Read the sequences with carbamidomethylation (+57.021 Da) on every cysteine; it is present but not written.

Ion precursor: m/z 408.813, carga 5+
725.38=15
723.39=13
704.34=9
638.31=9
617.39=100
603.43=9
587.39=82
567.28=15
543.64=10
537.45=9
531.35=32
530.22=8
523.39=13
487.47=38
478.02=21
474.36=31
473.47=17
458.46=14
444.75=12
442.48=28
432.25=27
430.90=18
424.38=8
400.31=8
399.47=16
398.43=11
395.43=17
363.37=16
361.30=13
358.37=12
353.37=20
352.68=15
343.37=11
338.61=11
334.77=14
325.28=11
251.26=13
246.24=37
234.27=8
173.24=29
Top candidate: LHKIDDHVGAASAGHVADAR 99%
Modifications: none; Elemental formula: C86H138N30O28; Calculated mass: 2039.0297 Da; Explained intensity: 30%; Bonds covered: 9 of 19; Observed mass: 2039.029 Da
Peak identities: 234.27 b2-NH3; 246.24 y2; 251.26 b2; 334.77 y6²⁺; 361.30 y3; 432.25 y4; 442.48 y9²⁺; 474.36 b4-H2O; 478.02 y10²⁺; 531.35 y5; 725.38 y7

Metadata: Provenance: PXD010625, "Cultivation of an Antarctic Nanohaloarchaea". Proteolytic enzyme: trypsin. The peptides were measured on Orbitrap Fusion Lumos. Expect fragment mass errors of up to 0.5 m/z.